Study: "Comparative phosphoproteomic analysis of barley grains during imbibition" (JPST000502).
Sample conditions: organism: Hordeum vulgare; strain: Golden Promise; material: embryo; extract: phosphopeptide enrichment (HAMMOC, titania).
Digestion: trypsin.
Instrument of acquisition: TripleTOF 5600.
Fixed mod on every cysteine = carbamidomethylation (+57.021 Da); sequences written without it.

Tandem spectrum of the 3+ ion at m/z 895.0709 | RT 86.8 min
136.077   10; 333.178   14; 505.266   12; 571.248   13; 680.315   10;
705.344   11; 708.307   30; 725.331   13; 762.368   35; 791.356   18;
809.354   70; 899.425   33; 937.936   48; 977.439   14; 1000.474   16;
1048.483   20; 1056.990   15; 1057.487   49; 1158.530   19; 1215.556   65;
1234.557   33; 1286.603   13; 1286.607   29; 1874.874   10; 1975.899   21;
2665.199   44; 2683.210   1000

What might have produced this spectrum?
DAAGQQHTPAAGEYAGTGTHGAEATGEK [confident, 99%]

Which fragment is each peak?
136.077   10 immonium Y; 333.178   14 y3; 505.266   12 y5; 571.248   13 b6; 680.315   10 a7;
705.344   11 y7; 708.307   30 b7; 725.331   13 y15(2+); 762.368   35 y8; 791.356   18 b8-H2O;
809.354   70 b8; 899.425   33 y9; 937.936   48 y20(2+); 977.439   14 b10; 1000.474   16 y10;
1048.483   20 b11; 1056.990   15 y22(2+); 1057.487   49 y11; 1158.530   19 y12; 1215.556   65 y13;
1234.557   33 b13; 1286.603   13 y14; 1286.607   29 unknown; 1874.874   10 y20; 1975.899   21 y21;
2665.199   44 unknown; 2683.210   1000 p

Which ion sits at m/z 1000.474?
m/z 1000.474 represents y10, namely the last 10 residues (THGAEATGEK), charge 1+.

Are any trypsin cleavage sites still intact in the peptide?
The peptide contains none.

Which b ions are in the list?
b6, b7, b8, b10, b11 and b13.